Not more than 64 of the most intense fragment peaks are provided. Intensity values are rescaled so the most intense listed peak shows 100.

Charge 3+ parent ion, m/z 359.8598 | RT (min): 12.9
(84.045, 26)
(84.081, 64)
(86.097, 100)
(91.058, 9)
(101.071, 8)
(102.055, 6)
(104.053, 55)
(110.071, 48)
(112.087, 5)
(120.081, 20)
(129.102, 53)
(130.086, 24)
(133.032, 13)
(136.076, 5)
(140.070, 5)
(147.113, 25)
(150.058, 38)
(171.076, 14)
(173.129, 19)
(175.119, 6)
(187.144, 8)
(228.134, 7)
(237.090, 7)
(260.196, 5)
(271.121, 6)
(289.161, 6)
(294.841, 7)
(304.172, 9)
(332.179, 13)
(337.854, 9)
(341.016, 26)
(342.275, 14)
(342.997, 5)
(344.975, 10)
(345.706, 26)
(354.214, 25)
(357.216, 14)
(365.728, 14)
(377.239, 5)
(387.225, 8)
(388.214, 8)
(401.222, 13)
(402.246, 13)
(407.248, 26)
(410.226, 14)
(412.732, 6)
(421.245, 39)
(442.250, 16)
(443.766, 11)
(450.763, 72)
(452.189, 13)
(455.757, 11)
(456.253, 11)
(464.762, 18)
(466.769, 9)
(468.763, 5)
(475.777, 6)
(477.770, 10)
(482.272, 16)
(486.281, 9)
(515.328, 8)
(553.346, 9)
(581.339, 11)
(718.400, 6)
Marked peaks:
mz,ion
150.058,y1+
237.090,y2+
357.216,b6++
421.245,b7++
464.762,b8++
271.121,b2-NH3+
412.732,b7-NH3++
455.757,b8-H2O++
84.045,immonium Q-NH3
86.097,immonium L/I
101.071,immonium Q
104.053,immonium M
112.087,immonium R-NH3
Sequence: MRIRVGQSM
ID confidence: 90%
Alternatives: none
Modifications: none
Chemical formula: C43H80N16O12S2
Calculated mass: 1076.5583 Da
Precursor mass error: -0.7 ppm
Share of listed intensity explained: 30%
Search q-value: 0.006
Observed mass: 1076.558 Da
Residues whose order the peaks leave open: M1-G6

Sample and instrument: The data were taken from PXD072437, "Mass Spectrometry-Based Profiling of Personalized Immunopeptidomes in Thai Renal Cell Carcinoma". Sample organism: Homo sapiens. Conditions of this sample: material: kidney tumour tissue; clinical group: renal cell carcinoma; extract: HLA class I immunopeptides (W6/32 immunoprecipitation); fraction: 1. Measurement was carried out with no protease digestion. The mass spectrometer used for acquisition was Q Exactive HF.